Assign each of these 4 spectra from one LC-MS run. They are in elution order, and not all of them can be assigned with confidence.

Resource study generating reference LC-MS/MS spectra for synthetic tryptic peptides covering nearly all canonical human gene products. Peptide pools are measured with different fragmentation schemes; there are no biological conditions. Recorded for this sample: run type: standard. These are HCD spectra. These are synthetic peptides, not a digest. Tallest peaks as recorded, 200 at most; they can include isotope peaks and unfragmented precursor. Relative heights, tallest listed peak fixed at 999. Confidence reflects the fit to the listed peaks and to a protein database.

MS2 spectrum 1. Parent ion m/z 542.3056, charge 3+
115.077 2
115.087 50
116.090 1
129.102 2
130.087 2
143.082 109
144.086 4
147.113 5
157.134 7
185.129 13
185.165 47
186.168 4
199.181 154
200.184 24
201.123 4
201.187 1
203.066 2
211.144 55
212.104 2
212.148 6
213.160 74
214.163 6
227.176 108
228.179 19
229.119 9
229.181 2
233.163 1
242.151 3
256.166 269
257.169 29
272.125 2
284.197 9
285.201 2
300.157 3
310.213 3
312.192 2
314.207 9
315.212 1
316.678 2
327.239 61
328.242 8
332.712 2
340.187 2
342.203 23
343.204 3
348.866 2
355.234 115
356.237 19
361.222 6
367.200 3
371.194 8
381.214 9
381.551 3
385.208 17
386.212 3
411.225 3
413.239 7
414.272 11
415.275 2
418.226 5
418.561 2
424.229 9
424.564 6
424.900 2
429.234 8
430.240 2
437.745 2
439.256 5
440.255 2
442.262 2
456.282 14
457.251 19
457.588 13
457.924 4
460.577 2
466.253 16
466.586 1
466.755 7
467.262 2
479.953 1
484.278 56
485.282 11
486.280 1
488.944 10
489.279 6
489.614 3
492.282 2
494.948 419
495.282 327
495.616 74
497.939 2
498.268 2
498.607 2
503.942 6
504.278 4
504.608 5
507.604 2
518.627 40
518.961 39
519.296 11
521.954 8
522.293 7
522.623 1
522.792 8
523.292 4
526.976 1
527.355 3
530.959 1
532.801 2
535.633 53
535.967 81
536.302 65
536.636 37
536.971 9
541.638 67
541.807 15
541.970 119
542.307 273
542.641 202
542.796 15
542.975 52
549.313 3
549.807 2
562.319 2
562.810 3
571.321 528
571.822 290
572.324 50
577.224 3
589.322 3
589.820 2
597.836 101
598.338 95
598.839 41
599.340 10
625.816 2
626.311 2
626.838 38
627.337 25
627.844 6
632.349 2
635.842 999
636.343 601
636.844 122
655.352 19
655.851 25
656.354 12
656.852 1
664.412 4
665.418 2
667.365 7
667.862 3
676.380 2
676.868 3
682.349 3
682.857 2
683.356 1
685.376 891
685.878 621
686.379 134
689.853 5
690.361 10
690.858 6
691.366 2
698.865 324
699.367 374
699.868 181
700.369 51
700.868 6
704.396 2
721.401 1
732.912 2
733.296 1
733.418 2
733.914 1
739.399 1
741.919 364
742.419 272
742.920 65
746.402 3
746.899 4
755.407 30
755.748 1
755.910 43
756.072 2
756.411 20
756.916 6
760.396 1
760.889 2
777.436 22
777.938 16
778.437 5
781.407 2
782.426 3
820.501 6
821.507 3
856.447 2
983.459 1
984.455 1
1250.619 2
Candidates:
1. AALVEPLGLERDVSR (prob. 90%)
Molecular formula: C70H121N21O23
Residues the ladder does not order: L9-E10, R11-D12, V13-R15
Peak annotations: 635.842 (y11++) | 685.376 (y12++) | 685.878 (y12++ M+1) | 636.343 (y11++ M+1) | 571.321 (y10++) | 494.948 (y13+++) | 741.919 (y13++) | 495.282 (y13+++ M+1) | 571.822 (y10++ M+1) | 542.307 (p+++) | 742.419 (y13++ M+1) | 256.166 (b3) | 542.641 (p+++ M+1) | 686.379 (y12++ M+2) | 636.844 (y11++ M+2) | 355.234 (b4) | 143.082 (b2) | 495.616 (y13+++ M+2) | 213.160 (internal LV) | 742.920 (y13++ M+2) | 327.239 (a4) | 484.278 (b5) | 211.144 (internal PL) | 542.975 (p+++ M+2) | 572.324 (y10++ M+2) | 115.087 (a2) | 185.165 (internal LV-CO) | 518.627 (y14+++) | 518.961 (y14+++ M+1) | 626.838 (y11-H2O++) | 257.169 (b3 M+1) | 627.337 (y11-H2O++ M+1) | 342.203 (internal LVE) | 777.436 (y14++) | 457.251 (y8-H2O++) | 356.237 (b4 M+1) | 777.938 (y14++ M+1) | 466.253 (y8++) | 456.282 (a5) | 185.129 (internal AL) | 485.282 (b5 M+1) | 519.296 (y14+++ M+2) | 284.197 (internal ALV) | 229.119 (internal VE) | 328.242 (a4 M+1) | 522.792 (y9++) | 413.239 (internal ALVE) | 157.134 (internal AL-CO) | 466.755 (y8++ M+1) | 214.163 (internal LV M+1) | 361.222 (y3) | 627.844 (y11-H2O++ M+2) | 212.148 (internal PL M+1) | 439.256 (internal LVEP) | 778.437 (y14++ M+2) | 201.123 (internal VE-CO) | 144.086 (b2 M+1) | 523.292 (y9++ M+1) | 186.168 (internal LV-CO M+1) | 343.204 (internal LVE M+1) | 300.157 (internal GLE) | 676.868 (y12-NH3++) | 562.810 (y10-NH3++) | 437.745 (y7++) | 732.912 (y13-H2O++) | 733.418 (y13-H2O++ M+1) | 316.678 (y5++) | 632.349 (y5) | 562.319 (y10-H2O++) | 285.201 (internal ALV M+1) | 340.187 (internal EPL) | 116.090 (a2 M+1) | 733.914 (y13-H2O++ M+2)

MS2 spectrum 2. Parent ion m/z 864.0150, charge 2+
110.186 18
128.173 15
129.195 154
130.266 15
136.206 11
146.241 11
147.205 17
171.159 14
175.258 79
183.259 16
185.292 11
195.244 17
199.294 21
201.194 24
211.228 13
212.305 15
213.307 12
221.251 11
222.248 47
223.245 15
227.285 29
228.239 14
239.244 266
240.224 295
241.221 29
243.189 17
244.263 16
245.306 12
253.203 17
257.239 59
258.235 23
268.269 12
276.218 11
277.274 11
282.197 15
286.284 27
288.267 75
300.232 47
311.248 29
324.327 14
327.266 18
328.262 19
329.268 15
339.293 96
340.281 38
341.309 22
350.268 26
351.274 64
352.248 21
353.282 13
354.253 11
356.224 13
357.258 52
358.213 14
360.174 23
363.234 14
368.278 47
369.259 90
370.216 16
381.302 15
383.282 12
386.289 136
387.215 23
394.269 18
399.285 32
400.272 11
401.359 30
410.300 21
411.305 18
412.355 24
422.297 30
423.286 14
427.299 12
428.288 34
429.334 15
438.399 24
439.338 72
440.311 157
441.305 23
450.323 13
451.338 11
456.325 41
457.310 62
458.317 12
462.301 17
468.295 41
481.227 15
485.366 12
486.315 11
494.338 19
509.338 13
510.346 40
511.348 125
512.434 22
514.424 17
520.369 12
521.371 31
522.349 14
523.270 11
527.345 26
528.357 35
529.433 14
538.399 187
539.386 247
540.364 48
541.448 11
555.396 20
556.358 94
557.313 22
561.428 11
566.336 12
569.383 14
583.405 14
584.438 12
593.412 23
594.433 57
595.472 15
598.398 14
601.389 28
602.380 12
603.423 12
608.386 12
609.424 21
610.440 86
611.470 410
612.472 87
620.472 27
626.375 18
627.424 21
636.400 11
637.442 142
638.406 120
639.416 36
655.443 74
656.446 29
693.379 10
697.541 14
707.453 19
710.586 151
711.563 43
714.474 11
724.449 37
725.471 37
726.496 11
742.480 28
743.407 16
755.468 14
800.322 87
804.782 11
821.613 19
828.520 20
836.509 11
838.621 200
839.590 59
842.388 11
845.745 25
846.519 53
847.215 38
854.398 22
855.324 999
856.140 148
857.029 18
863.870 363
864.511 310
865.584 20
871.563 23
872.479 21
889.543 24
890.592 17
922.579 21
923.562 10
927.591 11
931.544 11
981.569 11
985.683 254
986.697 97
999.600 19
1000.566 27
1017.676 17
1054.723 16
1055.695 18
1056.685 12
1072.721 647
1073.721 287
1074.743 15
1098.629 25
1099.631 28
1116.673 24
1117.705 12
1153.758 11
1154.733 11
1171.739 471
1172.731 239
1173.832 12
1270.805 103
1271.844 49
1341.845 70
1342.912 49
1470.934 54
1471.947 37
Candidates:
1. QKEAVVSFQVPLILR (prob. 60%)
2. something else (prob. 40%)
Peak annotations: 1171.739 (y10) | 1270.805 (y11) | 1341.845 (y12) | 358.213 (a3)

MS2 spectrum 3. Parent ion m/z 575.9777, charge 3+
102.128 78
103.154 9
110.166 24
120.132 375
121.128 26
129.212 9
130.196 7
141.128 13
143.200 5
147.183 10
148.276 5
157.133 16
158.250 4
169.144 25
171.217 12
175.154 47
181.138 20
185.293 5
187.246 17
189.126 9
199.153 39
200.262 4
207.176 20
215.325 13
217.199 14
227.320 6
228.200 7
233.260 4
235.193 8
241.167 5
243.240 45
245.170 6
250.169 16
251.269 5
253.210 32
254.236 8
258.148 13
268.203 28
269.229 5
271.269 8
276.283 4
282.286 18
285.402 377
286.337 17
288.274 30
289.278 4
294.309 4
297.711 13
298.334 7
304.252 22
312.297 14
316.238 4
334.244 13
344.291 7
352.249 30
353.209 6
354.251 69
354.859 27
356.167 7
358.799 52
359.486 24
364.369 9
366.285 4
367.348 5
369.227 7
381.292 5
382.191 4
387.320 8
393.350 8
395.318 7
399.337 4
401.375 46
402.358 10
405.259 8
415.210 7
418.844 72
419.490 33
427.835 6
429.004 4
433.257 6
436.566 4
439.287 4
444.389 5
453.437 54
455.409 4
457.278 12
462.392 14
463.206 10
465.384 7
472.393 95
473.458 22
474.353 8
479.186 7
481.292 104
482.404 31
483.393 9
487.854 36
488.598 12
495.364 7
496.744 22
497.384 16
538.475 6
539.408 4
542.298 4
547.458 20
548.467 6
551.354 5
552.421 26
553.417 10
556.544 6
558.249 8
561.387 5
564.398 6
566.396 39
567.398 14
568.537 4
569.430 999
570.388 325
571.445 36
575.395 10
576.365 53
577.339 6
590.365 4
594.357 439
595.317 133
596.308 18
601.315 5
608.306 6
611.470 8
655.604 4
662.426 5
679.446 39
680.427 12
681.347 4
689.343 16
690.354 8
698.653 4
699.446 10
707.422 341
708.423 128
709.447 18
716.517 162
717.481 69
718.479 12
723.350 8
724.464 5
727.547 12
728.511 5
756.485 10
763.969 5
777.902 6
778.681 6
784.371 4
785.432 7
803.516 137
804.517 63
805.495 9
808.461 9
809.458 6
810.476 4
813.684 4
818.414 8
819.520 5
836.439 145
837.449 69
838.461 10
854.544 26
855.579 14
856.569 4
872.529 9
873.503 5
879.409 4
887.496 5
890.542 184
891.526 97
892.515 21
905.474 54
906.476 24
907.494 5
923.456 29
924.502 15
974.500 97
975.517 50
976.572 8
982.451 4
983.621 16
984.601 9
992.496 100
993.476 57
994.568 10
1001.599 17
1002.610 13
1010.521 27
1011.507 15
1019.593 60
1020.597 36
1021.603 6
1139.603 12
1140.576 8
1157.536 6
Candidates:
1. HDVELLESSFPAILR (prob. 60%)
2. something else (prob. 40%)
Peak annotations: 923.456 (b8) | 496.744 (b9-H2O++) | 818.414 (b7-H2O) | 1157.536 (b10)

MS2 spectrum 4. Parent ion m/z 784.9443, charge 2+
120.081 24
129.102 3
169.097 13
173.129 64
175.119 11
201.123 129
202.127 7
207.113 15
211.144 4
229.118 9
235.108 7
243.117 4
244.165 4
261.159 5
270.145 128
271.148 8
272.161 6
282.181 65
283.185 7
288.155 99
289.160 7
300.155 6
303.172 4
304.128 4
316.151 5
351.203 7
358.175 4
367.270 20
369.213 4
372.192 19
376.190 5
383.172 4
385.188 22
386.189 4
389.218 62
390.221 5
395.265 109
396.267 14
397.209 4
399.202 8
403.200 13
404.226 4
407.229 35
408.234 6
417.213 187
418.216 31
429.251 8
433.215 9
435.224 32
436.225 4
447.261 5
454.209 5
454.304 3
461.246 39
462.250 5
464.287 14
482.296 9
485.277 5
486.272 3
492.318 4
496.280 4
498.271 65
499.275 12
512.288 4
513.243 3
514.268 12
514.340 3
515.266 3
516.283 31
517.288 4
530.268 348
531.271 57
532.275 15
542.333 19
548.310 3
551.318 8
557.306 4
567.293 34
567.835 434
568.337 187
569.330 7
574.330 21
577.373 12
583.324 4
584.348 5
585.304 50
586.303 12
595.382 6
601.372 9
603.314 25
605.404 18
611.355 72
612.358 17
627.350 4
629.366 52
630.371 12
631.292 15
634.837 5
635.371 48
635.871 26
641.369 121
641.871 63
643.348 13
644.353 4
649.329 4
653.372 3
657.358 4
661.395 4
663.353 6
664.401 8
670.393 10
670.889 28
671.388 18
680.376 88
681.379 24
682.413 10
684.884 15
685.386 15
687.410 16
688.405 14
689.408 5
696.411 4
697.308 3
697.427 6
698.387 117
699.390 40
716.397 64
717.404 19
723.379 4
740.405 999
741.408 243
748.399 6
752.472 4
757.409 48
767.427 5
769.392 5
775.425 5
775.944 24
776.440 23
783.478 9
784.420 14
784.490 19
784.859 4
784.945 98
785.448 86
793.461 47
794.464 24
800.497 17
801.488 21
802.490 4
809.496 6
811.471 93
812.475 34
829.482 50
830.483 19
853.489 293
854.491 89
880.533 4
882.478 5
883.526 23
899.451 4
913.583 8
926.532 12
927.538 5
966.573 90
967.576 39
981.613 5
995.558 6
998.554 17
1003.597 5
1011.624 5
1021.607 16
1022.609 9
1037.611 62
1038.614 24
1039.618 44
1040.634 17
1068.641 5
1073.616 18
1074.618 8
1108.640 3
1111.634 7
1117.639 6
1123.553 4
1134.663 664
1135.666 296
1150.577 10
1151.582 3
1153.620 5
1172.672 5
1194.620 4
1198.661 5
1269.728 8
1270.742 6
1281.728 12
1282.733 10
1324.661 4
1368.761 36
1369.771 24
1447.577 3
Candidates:
1. SISFPALLPIPGSNR (prob. 99%)
Molecular formula: C72H117N19O20
Residues the ladder does not order: S1-I2, S13-N14
Peak annotations: 740.405 (y7) | 1134.663 (y11) | 567.835 (y11++) | 530.268 (y5) | 1135.666 (y11 M+1) | 853.489 (y8) | 741.408 (y7 M+1) | 568.337 (y11++ M+1) | 417.213 (b4-H2O) | 201.123 (b2) | 270.145 (b3-H2O) | 641.369 (y12++) | 698.387 (b7-H2O) | 395.265 (internal PALL) | 288.155 (b3) | 784.945 (p++) | 811.471 (b8-H2O) | 966.573 (y9) | 854.491 (y8 M+1) | 785.448 (p++ M+1) | 282.181 (internal PAL) | 716.397 (b7) | 173.129 (a2) | 641.871 (y12++ M+1) | 1037.611 (y10) | 531.271 (y5 M+1) | 585.304 (b6-H2O) | 829.482 (b8) | 1039.618 (b10) | 699.390 (b7-H2O M+1) | 967.576 (y9 M+1) | 1368.761 (y13) | 407.229 (a4) | 812.475 (b8-H2O M+1) | 435.224 (b4) | 418.216 (b4-H2O M+1) | 603.314 (b6) | 775.944 (p-H2O++) | 120.081 (imm(F)) | 1369.771 (y13 M+1) | 1038.614 (y10 M+1) | 776.440 (p-H2O++ M+1) | 801.488 (a8) | 717.404 (b7 M+1) | 830.483 (b8 M+1) | 605.404 (internal PALLPI) | 1021.607 (b10-H2O) | 685.386 (y13++ M+1) | 532.275 (y5 M+2) | 207.113 (internal SF-CO) | 684.884 (y13++) | 688.405 (a7) | 396.267 (internal PALL M+1) | 169.097 (internal PA) | 643.348 (y6) | 403.200 (internal SFPA) | 586.303 (b6-H2O M+1) | 1281.728 (y12) | 926.532 (b9) | 514.268 (b5-H2O) | 175.119 (y1) | 1282.733 (y12 M+1) | 1022.609 (b10-H2O M+1) | 433.215 (y4) | 429.251 (internal FPAL) | 271.148 (b3-H2O M+1) | 202.127 (b2 M+1) | 283.185 (internal PAL M+1) | 289.160 (b3 M+1) | 235.108 (internal SF) | 408.234 (a4 M+1) | 1117.639 (y11-NH3) | 1011.624 (a10) | 689.408 (a7 M+1) | 927.538 (b9 M+1) | 376.190 (y3) | 436.225 (b4 M+1) | 802.490 (a8 M+1) | 723.379 (y7-NH3) | 644.353 (y6 M+1) | 211.144 (internal LP) | 492.318 (internal PALLP) | 513.243 (y5-NH3) | 515.266 (b5-H2O M+1)